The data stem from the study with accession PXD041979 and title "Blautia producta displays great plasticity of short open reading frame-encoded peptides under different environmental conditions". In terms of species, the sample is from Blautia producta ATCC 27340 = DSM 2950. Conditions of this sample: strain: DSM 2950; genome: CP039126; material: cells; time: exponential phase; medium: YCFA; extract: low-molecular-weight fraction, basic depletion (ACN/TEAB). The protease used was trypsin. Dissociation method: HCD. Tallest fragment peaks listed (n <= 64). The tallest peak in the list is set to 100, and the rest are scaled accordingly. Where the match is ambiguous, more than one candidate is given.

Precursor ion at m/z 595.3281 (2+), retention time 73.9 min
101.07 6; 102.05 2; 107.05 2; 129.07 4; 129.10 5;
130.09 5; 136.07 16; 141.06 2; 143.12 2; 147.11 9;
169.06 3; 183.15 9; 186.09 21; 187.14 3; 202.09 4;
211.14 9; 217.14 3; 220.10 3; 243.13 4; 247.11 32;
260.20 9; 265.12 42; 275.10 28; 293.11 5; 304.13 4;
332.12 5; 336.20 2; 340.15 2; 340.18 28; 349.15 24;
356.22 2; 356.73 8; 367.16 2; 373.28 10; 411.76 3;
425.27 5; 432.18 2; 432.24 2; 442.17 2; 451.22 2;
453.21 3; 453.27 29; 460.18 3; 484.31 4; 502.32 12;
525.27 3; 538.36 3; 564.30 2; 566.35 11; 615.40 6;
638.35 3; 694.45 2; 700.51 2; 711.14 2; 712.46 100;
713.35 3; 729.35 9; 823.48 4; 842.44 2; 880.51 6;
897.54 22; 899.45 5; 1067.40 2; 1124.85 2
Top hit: EYGQPIEILK
Reliability: very strong, 99%
Mods: none
Calculated monoisotopic mass: 1188.6390 Da
Intensity explained: 79%
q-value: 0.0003
Protein match: Head decoration protein (GXM18_17885, A0ABX6JAP1)
Location: 7-16
Measured neutral mass: 1188.642 Da
Order not fixed by the main ion series: E1-Y2, G3-Q4
Labelled peaks:
y1+	147.11
y2+	260.20
y3+	373.28
y4+	502.32
y5+	615.40
y6+	712.46
y6++	356.73
y8+	897.54
b2+	293.11
y1-H2O+	129.10
y1-NH3+	130.09
y4-H2O+	484.31
y6-H2O+	694.45
y7-NH3+	823.48
y7-H2O++	411.76
y8-NH3+	880.51
b2-H2O+	275.10
b3-H2O+	332.12
b4-H2O+	460.18
a1+	102.05
a2+	265.12
PI-CO internal	183.15
GQ internal	186.09
PI internal	211.14
IE internal	243.13
PIE internal	340.18
YGQ internal	349.15
IEI internal	356.22
PIEI internal	453.27
PIEIL internal	566.35
imm. Q	101.07
imm. Y	136.07